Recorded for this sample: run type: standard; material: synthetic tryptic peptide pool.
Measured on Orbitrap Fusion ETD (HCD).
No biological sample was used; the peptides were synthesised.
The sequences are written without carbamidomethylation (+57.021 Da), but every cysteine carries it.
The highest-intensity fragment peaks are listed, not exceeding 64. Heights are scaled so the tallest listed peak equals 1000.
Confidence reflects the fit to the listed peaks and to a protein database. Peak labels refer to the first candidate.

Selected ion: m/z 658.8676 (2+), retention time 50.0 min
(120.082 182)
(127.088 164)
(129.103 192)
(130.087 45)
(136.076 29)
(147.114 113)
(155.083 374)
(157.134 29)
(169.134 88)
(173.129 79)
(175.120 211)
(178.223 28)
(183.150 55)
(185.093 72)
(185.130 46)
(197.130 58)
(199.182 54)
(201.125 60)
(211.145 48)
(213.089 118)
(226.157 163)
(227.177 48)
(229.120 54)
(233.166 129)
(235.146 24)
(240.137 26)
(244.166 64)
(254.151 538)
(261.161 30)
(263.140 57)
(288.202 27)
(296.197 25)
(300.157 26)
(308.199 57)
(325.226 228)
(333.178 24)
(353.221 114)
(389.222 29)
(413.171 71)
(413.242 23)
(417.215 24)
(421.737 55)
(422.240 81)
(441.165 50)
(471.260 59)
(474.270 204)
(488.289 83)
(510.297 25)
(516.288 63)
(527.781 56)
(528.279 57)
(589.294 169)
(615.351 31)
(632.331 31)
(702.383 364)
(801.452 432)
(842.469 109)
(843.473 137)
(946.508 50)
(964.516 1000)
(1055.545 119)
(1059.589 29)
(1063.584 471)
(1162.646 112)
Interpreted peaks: a2 127.088, Y immonium 136.076, b2 155.083, int. LA-CO 157.134, int. PV-CO 169.134, y1 175.120, int. LA 185.130, int. PV 197.130, int. LD-CO 201.125, a3 226.157, int. LD 229.120, int. VY-CO 235.146, b3 254.151, int. VY 263.140, int. PVV 296.197, int. DLA 300.157, a4 325.226, b4 353.221, int. LDLA 413.242, y4 474.270, a5 488.289, b5 516.288, y5 589.294, b6 615.351, y6 702.383, y7 801.452, b8 843.473, y8-H2O 946.508, y8 964.516, y9 1063.584, y10 1162.646
Leading candidate: GPVVYVLDLADR (0.99)
PTMs: none; Elemental formula: C60H97N15O18; Calculated monoisotopic mass: 1315.7136 Da; Mass error: +5.3 ppm; Share of listed intensity explained: 71%; Precursor neutral mass: 1315.721 Da; Cleavage: one end was not made by the enzyme; Order not fixed by the main ion series: G1-P2, L9-D11